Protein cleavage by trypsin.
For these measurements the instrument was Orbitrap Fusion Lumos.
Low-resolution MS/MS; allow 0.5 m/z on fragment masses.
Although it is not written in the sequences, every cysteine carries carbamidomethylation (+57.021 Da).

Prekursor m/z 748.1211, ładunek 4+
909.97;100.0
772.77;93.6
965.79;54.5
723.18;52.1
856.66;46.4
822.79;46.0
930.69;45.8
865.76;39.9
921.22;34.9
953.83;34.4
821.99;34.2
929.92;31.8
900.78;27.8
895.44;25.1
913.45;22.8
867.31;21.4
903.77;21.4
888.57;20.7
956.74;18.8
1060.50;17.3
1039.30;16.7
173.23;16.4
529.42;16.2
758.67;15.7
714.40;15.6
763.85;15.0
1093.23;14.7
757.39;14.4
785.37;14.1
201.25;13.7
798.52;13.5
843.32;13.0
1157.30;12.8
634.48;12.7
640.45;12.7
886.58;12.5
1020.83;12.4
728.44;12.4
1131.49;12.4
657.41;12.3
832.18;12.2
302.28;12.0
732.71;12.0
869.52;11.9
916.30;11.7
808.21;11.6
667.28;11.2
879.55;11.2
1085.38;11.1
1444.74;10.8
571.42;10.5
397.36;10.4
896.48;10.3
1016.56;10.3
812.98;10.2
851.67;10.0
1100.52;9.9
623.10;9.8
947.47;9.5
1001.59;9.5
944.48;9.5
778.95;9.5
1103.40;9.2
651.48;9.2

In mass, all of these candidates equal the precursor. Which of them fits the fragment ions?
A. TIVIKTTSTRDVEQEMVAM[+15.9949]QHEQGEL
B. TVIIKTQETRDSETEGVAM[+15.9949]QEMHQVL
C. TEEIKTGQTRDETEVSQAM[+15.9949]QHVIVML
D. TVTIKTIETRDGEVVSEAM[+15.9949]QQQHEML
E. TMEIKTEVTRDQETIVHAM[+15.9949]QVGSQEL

D - TVTIKTIETRDGEVVSEAM[+15.9949]QQQHEML. For the b and y ions, the match counts are 11 for A, 12 for B, 7 for C, 24 for D and 12 for E.

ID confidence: 99%
Assignments:
| m/z | ion |
|---|---|
| 173.23 | a2 |
| 201.25 | b2 |
| 302.28 | b3 |
| 397.36 | b4-H2O |
| 529.42 | y4 |
| 657.41 | y5 |
| 723.18 | b13^2+ |
| 757.39 | b7 |
| 772.77 | b14^2+ |
| 785.37 | y6 |
| 812.98 | b15-H2O^2+ |
| 821.99 | b15^2+ |
| 856.66 | b16-H2O^2+ |
| 865.76 | b16^2+ |
| 869.52 | b8-NH3 |
| 886.58 | b8 |
| 895.44 | y7-H2O |
| 896.48 | y7-H2O 13C |
| 909.97 | b24^3+ |
| 913.45 | y7 |
| 921.22 | b17-H2O^2+ |
| 929.92 | b17^2+ |
| 953.83 | b25^3+ |
| 956.74 | b18-H2O^2+ |
| 965.79 | b18^2+ |
| 1039.30 | b19^2+ |
| 1060.50 | y8 |
| 1103.40 | b20^2+ |
| 1131.49 | y9 |
| 1444.74 | b13 or y25^2+ |